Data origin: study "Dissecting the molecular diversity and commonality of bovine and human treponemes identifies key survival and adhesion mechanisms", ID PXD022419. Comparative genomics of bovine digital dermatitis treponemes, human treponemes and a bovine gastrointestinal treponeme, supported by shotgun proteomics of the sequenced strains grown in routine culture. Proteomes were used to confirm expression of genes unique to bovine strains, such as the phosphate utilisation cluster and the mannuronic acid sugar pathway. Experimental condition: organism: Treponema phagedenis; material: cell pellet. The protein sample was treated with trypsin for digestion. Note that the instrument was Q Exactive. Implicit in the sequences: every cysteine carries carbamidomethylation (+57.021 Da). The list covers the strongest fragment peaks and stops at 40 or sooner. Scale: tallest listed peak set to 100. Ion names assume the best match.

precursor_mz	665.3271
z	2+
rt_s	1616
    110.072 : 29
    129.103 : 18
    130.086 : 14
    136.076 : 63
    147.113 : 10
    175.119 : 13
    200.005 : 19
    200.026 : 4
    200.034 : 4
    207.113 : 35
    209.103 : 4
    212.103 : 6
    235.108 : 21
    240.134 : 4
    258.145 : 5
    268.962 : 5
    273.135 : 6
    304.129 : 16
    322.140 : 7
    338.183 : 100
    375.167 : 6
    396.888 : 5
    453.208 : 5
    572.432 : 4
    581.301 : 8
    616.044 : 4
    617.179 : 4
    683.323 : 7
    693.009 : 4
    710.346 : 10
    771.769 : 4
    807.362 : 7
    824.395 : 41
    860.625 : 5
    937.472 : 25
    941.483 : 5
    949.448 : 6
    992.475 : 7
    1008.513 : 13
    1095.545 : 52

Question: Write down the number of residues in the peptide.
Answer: It contains 11 residues.

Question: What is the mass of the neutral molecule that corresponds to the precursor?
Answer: Neutral mass = 2 × (m/z − 1.00728) = 1328.640 Da.

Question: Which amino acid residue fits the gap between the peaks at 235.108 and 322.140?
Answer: The spacing of 87.032 matches serine (S), whose residue mass is 87.032.

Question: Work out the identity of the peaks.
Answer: 175.119 y1; 338.183 y2; 453.208 y3; 581.301 y4; 710.346 y5; 824.395 y6; 937.472 y7; 1008.513 y8; 1095.545 y9; 235.108 b2; 322.140 b3; 992.475 b9; 807.362 y6-NH3; 304.129 b3-H2O; 375.167 b4-H2O; 207.113 a2; 240.134 int EK-H2O; 258.145 int EK; 136.076 immonium Y

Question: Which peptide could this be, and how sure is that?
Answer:
  YASALNEKDYR (very strong)

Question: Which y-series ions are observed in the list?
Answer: y1, y2, y3, y4, y5, y6, y7, y8 and y9.

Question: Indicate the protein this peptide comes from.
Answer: OmpA family protein (FUT82_08765, A0A0B7GWQ9, Treponema phagedenis), residues 216 to 226.

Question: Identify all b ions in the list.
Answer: b2, b3 and b9.

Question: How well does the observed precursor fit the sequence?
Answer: Calculated m/z 665.3253 implies an error of +2.7 ppm.